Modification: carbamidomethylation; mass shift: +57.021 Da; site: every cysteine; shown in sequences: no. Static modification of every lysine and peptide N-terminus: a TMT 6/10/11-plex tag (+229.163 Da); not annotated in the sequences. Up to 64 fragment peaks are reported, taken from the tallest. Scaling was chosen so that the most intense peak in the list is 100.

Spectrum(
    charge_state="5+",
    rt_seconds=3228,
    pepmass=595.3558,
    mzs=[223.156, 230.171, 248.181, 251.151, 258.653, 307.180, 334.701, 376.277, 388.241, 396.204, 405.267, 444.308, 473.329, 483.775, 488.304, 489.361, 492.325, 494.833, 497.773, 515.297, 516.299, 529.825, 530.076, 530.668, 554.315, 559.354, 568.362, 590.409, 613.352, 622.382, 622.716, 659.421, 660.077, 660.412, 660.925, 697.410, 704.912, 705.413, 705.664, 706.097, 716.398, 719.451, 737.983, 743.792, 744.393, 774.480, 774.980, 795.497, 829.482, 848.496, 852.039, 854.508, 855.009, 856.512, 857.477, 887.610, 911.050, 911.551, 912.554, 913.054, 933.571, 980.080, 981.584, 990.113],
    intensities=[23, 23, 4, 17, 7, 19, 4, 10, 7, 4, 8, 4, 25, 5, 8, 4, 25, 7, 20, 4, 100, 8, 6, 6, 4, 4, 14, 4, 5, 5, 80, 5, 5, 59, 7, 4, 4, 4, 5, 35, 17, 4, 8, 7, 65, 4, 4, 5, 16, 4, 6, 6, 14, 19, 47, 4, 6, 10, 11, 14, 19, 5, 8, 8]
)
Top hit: TGQPMIHIYLDKETGKPK
Est. probability: 0.99
Formula: C124[13C]16H230N28[15N]4O35S | Calculated mass: 2971.7340 Da | Mass error: +2.9 ppm | Cleavages seen: 15 of 17 | Measured neutral mass: 2971.743 Da | Stretches of unproven order: T1-G2, G15-K16
Assigned peaks: 516.299 is b3, 622.716 is y10^3+, 744.393 is b5, 660.412 is y11^3+, 857.477 is b6, 706.097 is y12^3+, 492.325 is y7^3+, 473.329 is y2, 230.171 is cleaved tag, 223.156 is int IH-CO, 497.773 is b7^2+, 933.571 is y10^2+, 251.151 is int IH, 716.398 is a5, 829.482 is a6, 568.362 is y9^3+, 376.277 is y1, 737.983 is y7^2+, 488.304 is a3, 990.113 is y11^2+, 388.241 is b2, 743.792 is y13^3+, 494.833 is y5^2+, 530.668 is y8^3+, 852.039 is y9^2+, 795.497 is y8^2+, 613.352 is b4, 554.315 is b8^2+, 887.610 is y4, 444.308 is y4^2+, 559.354 is y6^2+

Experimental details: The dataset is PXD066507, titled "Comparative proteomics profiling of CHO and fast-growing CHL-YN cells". The sample is from Cricetulus griseus. RIPA lysis, DTT/iodoacetamide, SP3 cleanup, on-bead trypsin digestion, TMT10plex labelling, pooling, basic reversed-phase fractionation into 24 fractions; nanoLC C18 90 min gradient, Orbitrap Fusion Lumos, data-dependent top-15 HCD MS2. Experimental condition: tmt channels: CHO-K1-IgG cells, CHL-YN-IgG cells, lung tissue (triplicates); fraction: 24. Proteolysis was carried out with trypsin. Which instrument and fragmentation? Orbitrap Fusion Lumos and HCD.